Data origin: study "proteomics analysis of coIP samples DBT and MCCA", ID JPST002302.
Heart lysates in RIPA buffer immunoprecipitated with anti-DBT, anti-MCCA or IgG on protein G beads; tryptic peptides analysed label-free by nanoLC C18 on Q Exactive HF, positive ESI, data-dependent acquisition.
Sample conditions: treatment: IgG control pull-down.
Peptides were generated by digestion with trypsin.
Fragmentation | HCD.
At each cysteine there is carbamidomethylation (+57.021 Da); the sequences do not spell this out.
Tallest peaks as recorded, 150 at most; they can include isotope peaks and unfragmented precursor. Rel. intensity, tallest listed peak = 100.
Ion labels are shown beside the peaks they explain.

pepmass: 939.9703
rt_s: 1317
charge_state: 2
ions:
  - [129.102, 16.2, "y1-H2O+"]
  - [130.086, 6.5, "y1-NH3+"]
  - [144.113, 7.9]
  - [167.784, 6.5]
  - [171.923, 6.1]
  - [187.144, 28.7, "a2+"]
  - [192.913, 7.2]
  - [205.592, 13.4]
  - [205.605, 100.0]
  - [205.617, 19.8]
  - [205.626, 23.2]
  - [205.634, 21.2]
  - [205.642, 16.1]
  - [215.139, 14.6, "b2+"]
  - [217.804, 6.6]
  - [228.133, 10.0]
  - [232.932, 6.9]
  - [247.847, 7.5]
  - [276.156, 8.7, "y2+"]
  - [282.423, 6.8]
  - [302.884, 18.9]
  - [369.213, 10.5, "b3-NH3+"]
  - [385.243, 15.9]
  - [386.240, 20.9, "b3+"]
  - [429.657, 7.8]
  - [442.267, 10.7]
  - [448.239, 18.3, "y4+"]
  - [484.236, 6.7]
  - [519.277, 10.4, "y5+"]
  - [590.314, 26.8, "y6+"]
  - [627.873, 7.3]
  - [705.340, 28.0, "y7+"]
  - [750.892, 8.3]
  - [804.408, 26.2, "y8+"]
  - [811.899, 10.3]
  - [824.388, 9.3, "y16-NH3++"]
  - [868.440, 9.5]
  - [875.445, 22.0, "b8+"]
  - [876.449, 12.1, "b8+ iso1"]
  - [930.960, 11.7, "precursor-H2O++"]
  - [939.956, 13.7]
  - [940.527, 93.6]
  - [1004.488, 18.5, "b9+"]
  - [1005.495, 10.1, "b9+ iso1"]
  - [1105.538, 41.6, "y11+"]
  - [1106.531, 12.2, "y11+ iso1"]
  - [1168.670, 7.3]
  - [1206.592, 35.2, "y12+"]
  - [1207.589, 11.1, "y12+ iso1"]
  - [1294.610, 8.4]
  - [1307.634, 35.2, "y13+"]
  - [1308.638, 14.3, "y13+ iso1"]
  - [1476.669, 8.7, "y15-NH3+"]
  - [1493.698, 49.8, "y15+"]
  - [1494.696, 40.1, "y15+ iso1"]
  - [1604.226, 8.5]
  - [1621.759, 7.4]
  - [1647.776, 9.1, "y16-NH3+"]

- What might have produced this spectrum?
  {"TLK[Carbamyl]GETTTEAVDAATAEK": "90%"}

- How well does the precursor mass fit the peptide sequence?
  The expected m/z is 939.9682, making the error +2.3 ppm.

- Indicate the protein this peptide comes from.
  Immunoglobulin G-binding protein G (spg, P06654, Streptococcus sp.), residues 237 to 254.

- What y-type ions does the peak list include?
  y2, y4, y5, y6, y7, y8, y11, y12, y13 and y15.